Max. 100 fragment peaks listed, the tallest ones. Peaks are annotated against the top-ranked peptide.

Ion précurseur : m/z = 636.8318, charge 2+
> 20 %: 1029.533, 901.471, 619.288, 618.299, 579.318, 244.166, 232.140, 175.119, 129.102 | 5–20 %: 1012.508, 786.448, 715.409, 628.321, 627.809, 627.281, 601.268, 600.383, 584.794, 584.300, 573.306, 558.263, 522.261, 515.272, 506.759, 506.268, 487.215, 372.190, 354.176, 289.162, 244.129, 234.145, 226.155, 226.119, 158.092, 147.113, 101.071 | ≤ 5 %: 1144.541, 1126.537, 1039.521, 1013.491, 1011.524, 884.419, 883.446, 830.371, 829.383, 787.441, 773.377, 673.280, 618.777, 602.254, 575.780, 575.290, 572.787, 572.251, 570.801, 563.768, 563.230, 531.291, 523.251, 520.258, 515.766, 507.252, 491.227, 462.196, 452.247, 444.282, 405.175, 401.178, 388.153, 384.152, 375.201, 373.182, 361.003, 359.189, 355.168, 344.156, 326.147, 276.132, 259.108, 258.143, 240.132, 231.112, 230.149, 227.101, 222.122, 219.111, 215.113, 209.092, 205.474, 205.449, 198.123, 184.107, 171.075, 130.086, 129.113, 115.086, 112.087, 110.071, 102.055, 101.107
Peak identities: {"immonium Q": 101.071, "immonium K": 101.107, "immonium R-17": 112.087, "y1-18": 129.102, "immonium R": 129.113, "y1-17": 130.086, "y1": 147.113, "b2-18": 226.119, "b2-17": 227.101, "y2": 234.145, "b2": 244.129, "b3-18": 354.176, "b3-17": 355.168, "b3": 372.190, "y4": 444.282, "b4": 487.215, "y9-18^2": 506.268, "y9-17^2": 506.759, "y9^2": 515.272, "b9^2": 520.258, "y10-17^2": 570.801, "y10^2": 579.318, "y5": 600.383, "p-17^2": 628.321, "b6": 673.280, "y6": 715.409, "y7": 786.448, "b7": 829.383, "y8": 901.471, "y9-18": 1011.524, "y9-17": 1012.508, "y9": 1029.533, "b9": 1039.521, "b10": 1126.537}
Possible sequences: {"DKQDADRPLSK": 0.99}
Elemental formula: C52H89N17O20 | Calculated mass: 1271.6470 Da | Mass error: +1.6 ppm | Intensity explained: 37% | Bond coverage: 9 of 10 | Neutral mass: 1271.649 Da

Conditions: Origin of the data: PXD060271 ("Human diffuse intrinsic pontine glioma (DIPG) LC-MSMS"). Sampled organism(s): Homo sapiens. Digestion was done with trypsin. Note that the data were acquired on Q Exactive HF with HCD fragmentation.